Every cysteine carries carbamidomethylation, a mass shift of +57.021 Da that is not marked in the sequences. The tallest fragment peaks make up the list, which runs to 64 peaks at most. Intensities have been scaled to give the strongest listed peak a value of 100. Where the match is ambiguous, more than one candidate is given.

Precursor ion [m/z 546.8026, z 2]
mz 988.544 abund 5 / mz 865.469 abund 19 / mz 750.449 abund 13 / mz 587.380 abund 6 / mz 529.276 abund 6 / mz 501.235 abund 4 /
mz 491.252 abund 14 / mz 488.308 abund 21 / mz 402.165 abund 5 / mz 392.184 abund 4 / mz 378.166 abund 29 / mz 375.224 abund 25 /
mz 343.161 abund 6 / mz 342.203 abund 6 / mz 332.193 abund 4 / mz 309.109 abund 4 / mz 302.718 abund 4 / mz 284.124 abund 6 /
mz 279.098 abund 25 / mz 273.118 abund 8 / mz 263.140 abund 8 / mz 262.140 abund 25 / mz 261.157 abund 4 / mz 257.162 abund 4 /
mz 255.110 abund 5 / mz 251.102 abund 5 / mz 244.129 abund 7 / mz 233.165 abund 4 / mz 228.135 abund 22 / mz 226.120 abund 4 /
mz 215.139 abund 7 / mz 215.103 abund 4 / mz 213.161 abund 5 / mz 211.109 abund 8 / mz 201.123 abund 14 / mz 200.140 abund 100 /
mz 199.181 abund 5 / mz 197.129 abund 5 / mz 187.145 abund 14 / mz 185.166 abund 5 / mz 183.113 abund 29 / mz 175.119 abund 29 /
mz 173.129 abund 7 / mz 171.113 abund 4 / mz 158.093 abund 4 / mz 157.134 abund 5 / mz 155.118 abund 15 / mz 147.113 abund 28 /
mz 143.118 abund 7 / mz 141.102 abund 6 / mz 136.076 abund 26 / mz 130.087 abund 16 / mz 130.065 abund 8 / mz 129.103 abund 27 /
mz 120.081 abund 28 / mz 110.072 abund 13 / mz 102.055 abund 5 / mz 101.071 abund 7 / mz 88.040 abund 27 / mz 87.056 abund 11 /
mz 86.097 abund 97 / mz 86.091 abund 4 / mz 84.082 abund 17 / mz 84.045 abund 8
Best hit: NLDYVLLDK, very strong
Modified residues: none
Molecular formula: C50H81N11O16
Monoisotopic mass: 1091.5863 Da
Precursor mass error: +4.0 ppm
Share of listed intensity explained: 66%
Bond coverage: 7 of 8
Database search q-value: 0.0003
Source protein: Fatty acid synthase (fasn-1, P91871)
Residues: 1380-1388
Organism: Caenorhabditis elegans
Neutral mass: 1091.591 Da
Peak identities: 84.082 = imm K-17, 86.097 = imm L/I, 87.056 = a1, 88.040 = imm D, 129.103 = y1-18, 130.087 = y1-17, 136.076 = imm Y, 147.113 = y1, 185.166 = internal VL-28, 200.140 = a2, 211.109 = b2-17, 213.161 = internal VL, 228.135 = b2, 244.129 = y2-18, 251.102 = internal DY-28, 262.140 = y2, 263.140 = internal YV, 279.098 = internal DY, 342.203 = internal LLD, 343.161 = b3, 375.224 = y3, 378.166 = internal DYV, 392.184 = internal LDY, 488.308 = y4, 491.252 = internal LDYV, 587.380 = y5, 865.469 = y7

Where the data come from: The study covers Caenorhabditis elegans and Homo sapiens. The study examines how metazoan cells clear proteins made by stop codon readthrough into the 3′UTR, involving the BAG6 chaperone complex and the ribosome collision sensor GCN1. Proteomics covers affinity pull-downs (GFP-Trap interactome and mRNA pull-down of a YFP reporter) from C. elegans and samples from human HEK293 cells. Peptides were generated by digestion with trypsin. Acquisition details: instrument Q Exactive HF, fragmentation HCD.